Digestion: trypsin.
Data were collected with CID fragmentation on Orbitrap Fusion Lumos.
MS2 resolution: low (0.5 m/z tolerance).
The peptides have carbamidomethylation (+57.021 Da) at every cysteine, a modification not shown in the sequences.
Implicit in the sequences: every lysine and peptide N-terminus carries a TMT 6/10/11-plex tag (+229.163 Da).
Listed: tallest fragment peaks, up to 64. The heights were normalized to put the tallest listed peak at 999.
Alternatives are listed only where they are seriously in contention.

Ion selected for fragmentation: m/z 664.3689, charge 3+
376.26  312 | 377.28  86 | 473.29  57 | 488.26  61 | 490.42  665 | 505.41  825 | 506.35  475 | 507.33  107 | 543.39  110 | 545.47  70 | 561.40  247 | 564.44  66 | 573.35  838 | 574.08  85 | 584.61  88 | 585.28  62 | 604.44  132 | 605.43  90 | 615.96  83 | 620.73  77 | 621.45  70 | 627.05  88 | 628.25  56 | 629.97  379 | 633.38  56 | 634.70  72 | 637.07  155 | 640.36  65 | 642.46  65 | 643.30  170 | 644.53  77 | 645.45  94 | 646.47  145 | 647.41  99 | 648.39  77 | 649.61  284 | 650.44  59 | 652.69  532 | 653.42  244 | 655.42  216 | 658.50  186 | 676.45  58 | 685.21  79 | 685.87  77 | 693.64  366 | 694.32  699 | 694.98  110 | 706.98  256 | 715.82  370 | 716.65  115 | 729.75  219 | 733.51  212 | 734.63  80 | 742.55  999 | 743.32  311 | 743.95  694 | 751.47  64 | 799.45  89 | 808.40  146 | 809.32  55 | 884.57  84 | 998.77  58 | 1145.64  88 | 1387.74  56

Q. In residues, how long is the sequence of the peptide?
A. It contains 14 residues.

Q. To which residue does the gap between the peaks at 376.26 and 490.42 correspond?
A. Observed difference: 114.16. Matching residue: asparagine (N). Residue mass: 114.04.

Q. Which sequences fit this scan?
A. TLVDPENM[Oxidation]LATANK, 99%

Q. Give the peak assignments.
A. 376.26 y1+, 377.28 y1+ 13C, 473.29 y2-NH3+, 490.42 y2+, 543.39 b3+, 545.47 y8-H2O++, 561.40 y3+, 564.44 b8-H2O++, 573.35 b8++, 629.97 b9++, 640.36 b4-H2O+, 645.45 y4-NH3+, 658.50 b4+, 706.98 b11-H2O++, 715.82 b11++, 733.51 y5+, 734.63 y5+ 13C, 742.55 b12-H2O++, 751.47 b12++, 799.45 b13-H2O++, 808.40 b13++, 884.57 b6+, 998.77 b7+, 1145.64 b8+

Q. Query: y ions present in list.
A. y1, y2, y3 and y5.

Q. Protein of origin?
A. Serine/threonine-protein phosphatase 4 regulatory subunit 3A (PPP4R3A, Q6IN85), residues 454 to 467.

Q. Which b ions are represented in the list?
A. b3, b4, b6, b7, b8, b9, b11, b12 and b13.

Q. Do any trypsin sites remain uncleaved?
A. Missed sites: 0.